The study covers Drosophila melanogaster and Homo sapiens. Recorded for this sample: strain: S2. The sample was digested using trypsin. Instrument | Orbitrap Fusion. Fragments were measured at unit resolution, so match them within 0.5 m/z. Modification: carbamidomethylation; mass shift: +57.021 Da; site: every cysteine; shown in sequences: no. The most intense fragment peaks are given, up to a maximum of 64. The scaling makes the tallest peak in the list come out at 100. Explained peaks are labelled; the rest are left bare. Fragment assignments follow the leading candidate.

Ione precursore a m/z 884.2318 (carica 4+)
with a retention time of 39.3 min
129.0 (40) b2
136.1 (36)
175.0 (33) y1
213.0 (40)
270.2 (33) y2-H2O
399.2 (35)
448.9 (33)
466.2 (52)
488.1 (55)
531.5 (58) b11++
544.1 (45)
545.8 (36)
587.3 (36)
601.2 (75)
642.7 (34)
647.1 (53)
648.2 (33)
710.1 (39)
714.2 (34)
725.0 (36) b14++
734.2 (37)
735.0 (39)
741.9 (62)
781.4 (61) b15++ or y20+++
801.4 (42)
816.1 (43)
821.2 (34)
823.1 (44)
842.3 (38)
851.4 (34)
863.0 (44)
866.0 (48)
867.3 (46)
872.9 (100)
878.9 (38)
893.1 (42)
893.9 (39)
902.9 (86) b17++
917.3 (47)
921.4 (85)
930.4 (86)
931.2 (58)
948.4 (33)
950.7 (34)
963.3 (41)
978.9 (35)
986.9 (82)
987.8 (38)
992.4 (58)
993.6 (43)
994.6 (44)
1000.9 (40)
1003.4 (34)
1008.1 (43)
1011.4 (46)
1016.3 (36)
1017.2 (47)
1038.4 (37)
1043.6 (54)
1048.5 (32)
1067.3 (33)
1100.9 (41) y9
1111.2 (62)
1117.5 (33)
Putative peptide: AGQHAGLVITIMQQLIESTGKEQEEQLLTVLR
Certainty: 0.90
Competing matches: none
Modifications: none | Calculated mass: 3532.8923 Da | Explained intensity: 13% | Observed mass: 3532.898 Da | Order not fixed by the main ion series: A1-G2, Q3-I11, M12-Q14, L15-E17, S18-Q23, E24-L31